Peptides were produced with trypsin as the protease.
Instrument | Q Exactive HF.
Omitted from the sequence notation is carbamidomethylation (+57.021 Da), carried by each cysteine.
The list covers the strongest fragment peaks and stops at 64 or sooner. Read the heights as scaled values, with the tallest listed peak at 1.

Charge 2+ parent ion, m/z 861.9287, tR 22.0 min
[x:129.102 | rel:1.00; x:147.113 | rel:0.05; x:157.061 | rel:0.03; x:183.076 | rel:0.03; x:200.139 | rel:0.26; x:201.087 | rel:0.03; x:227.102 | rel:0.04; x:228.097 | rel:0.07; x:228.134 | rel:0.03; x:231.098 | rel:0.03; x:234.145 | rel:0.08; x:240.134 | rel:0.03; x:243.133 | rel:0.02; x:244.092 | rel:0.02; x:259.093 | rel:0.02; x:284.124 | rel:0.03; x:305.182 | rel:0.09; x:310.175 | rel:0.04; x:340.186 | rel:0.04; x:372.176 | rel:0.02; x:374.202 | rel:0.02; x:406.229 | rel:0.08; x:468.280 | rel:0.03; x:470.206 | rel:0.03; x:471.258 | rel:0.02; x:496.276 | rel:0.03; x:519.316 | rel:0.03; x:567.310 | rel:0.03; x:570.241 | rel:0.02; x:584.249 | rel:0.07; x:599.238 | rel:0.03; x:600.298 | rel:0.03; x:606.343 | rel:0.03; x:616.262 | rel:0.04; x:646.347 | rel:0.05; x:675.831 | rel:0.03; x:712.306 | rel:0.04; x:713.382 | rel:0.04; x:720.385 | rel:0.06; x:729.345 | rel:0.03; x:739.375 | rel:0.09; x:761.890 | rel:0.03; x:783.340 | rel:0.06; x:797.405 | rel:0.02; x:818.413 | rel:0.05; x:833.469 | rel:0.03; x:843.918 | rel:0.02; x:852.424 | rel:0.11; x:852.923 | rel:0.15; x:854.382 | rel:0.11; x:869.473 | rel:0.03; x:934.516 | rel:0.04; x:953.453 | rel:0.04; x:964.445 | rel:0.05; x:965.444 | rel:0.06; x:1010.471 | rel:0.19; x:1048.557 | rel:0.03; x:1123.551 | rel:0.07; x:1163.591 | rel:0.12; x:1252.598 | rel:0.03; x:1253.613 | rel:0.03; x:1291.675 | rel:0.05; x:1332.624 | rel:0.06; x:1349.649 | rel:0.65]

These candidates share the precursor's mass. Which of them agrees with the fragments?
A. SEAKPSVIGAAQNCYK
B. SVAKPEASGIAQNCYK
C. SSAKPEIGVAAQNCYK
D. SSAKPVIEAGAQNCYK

C, sequence SSAKPEIGVAAQNCYK.

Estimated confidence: very strong
Matched peaks: {"y1-H2O": 129.102, "y1": 147.113, "b2-H2O": 157.061, "int(AK)": 200.139, "int(PE)": 227.102, "b3-H2O": 228.097, "int(GVA)": 228.134, "int(EI)": 243.133, "y2": 310.175, "int(PEI)": 340.186, "b4": 374.202, "int(KPEI)": 468.280, "y3": 470.206, "b5": 471.258, "int(PEIGV)": 496.276, "int(PEIGVA)": 567.310, "y4": 584.249, "b6": 600.298, "y5": 712.306, "b7": 713.382, "y13²⁺": 739.375, "y6": 783.340, "y15²⁺": 818.413, "p-H2O²⁺": 852.923, "y7": 854.382, "b9": 869.473, "y8": 953.453, "y9": 1010.471, "y10": 1123.551, "y11": 1252.598, "y12-NH3": 1332.624, "y12": 1349.649}